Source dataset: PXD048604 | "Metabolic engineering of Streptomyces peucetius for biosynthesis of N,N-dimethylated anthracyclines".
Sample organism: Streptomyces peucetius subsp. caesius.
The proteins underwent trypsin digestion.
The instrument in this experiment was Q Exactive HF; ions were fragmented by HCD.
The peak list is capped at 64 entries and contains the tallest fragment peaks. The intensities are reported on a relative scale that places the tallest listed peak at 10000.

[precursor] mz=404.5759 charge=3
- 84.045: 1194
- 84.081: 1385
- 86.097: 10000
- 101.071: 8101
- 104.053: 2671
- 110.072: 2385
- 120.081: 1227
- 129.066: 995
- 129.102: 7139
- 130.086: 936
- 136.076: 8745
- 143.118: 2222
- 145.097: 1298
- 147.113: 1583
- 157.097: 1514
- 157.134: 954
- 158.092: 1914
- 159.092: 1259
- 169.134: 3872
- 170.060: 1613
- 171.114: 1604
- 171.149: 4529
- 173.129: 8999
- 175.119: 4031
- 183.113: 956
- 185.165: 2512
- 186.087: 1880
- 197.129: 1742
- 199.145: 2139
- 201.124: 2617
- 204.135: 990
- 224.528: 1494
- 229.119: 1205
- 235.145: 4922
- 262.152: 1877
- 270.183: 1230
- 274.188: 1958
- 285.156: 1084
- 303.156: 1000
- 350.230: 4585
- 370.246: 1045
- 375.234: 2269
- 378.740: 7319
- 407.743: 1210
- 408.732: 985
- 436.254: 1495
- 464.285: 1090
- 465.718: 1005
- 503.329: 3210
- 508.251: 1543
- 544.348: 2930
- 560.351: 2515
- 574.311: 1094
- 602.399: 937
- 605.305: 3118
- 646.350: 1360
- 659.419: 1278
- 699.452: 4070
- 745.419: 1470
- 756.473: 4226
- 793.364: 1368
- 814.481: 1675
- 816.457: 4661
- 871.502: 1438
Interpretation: [Carbamidomethyl]-AGVIDPVKVTR 0.80 or none of these 0.20
Precursor neutral mass: 1210.706 Da
Fragment assignments: 175.119 is y1; 375.234 is y3; 503.329 is y4; 602.399 is y5; 699.452 is y6; 350.230 is y6^2; 814.481 is y7; 407.743 is y7^2; 464.285 is y8^2; 129.066 is b1; 186.087 is b2; 285.156 is b3; 101.071 is a1; 158.092 is a2; 270.183 is int. GVI; 84.081 is Imm-K-NH3; 86.097 is Imm-L/I